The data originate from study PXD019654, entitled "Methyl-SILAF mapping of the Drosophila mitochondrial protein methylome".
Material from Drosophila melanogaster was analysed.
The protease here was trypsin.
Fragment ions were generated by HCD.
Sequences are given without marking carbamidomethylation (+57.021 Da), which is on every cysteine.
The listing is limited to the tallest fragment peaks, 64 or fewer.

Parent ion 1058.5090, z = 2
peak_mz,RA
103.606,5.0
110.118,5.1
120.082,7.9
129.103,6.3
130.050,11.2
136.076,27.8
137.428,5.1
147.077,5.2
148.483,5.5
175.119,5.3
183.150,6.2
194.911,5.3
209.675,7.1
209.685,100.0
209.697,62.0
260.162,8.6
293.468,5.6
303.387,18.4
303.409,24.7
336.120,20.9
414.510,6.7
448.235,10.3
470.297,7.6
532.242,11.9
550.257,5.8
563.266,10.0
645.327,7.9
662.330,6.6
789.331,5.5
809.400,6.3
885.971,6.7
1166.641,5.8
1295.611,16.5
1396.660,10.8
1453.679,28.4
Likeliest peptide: DGYLTLGTGSDVQFVDLCR - 99%
Modified residues: only the fixed ones
Calculated monoisotopic mass: 2114.9943 Da
Precursor error: +4.3 ppm
Cleavages seen: 10 of 18
Protein: LP04613p (Dmel\CG10877, Q9VDL4)
Position in protein: 286-304
Species: Drosophila melanogaster
Observed mass: 2115.003 Da
Order taken from the database: D1-Y3, L4-T5, G9-Q13, L17-C18
Peak labels:
120.082: Imm-F
136.076: Imm-Y
175.119: y1
336.120: b3
448.235: y3
532.242: b5-H2O
550.257: b5
563.266: y4
645.327: b6-H2O
662.330: y5
809.400: y6
1295.611: y11
1396.660: y12
1453.679: y13